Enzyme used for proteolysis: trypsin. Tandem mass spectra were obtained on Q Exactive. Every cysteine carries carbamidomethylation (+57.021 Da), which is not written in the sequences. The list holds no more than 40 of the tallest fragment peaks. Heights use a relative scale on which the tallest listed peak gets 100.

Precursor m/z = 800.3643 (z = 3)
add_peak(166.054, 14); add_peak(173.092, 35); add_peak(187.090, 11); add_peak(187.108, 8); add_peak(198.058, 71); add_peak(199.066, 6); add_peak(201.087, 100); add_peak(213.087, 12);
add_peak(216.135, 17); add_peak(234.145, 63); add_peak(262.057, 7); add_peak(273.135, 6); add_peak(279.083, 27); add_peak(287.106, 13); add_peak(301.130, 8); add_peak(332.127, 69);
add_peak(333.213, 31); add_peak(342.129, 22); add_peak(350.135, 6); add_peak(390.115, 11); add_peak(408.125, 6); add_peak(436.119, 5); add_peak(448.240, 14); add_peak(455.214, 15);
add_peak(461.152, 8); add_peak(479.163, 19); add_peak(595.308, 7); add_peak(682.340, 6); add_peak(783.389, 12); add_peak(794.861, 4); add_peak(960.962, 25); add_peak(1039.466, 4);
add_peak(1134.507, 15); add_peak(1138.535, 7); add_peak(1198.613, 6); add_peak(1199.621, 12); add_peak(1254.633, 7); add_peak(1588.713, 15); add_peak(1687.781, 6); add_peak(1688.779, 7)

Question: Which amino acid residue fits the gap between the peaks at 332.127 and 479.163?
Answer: Gap: 147.036 | Match: methionine (M) with oxidation | Residue mass: 147.035

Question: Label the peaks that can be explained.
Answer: 234.145 = y2 +SK, 333.213 = y3 +V, 448.240 = y4 +D, 595.308 = y5 +F, 682.340 = y6 +S, 783.389 = y7 +T, 1254.633 = y11, 960.962 = y17++, 201.087 = b2 +AE, 332.127 = b3 +M, 479.163 = b4 +M(ox), 216.135 = y2-H2O, 461.152 = b4-H2O, 173.092 = a2, 187.108 = int(VS), 213.087 = int(PD), 279.083 = int(MM(ox)), 342.129 = int(PDE), 350.135 = int(SFD), 390.115 = int(EMM(ox)-H2O), 408.125 = int(EMM(ox)), 455.214 = int(PDEL)

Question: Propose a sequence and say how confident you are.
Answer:
- AEMM(ox)PDELPDRSEVTSFDVSK (prob. 0.98)

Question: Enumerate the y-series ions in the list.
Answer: y2, y3, y4, y5, y6, y7, y11 and y17.

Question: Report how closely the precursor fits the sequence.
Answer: Calculation gives m/z 800.3629, hence an error of +1.8 ppm.

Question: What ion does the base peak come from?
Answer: m/z 201.087 is labelled b2, which refers to the first 2 residues (AE), charge 1+.

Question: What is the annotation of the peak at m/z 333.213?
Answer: The ion at m/z 333.213 is y3, corresponding to the last 3 residues (VSK), charge 1+.